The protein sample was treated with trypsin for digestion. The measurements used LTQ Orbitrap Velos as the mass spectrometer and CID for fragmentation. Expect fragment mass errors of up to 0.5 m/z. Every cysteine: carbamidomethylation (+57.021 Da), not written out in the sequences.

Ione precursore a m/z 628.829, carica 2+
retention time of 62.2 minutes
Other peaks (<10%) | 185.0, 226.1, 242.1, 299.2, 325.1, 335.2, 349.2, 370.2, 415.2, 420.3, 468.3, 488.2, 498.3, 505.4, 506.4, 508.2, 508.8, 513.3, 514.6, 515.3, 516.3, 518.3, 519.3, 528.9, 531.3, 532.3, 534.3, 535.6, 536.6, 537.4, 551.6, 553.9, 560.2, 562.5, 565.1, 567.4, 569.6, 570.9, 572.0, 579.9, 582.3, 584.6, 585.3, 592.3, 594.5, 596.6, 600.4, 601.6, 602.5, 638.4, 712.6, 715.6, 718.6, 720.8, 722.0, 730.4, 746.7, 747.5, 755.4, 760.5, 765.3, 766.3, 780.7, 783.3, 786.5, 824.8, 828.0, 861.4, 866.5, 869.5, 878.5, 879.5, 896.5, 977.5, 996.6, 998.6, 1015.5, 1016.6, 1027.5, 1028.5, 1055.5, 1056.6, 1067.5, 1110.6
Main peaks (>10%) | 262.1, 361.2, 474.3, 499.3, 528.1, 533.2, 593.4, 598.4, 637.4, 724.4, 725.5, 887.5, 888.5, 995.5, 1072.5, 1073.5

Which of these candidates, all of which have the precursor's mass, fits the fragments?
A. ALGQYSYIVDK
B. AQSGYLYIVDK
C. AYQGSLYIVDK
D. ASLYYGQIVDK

A, peptide ALGQYSYIVDK. Ion types: b and y; matched: 19 for A, 10 for B, 10 for C and 10 for D.

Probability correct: 0.99
Peak annotations: {"b(2)": 185.0, "b(3)": 242.1, "y(2)": 262.1, "y(3)": 361.2, "b(4)": 370.2, "y(4)": 474.3, "y(8)-H2O++": 499.3, "b(5)-H2O": 515.3, "b(5)": 533.2, "b(5) isotope": 534.3, "y(10)++": 593.4, "y(5)": 637.4, "y(5) isotope": 638.4, "y(6)": 724.4, "y(6) isotope": 725.5, "b(7)": 783.3, "y(7)-H2O": 869.5, "y(7)": 887.5, "y(7) isotope": 888.5, "b(8)": 896.5, "b(9)-H2O": 977.5, "b(9)": 995.5, "b(9) isotope": 996.6, "y(8)": 1015.5, "y(8) isotope": 1016.6, "y(9)-NH3": 1055.5, "y(9)-NH3 isotope": 1056.6, "y(9)": 1072.5, "y(9) isotope": 1073.5, "b(10)": 1110.6}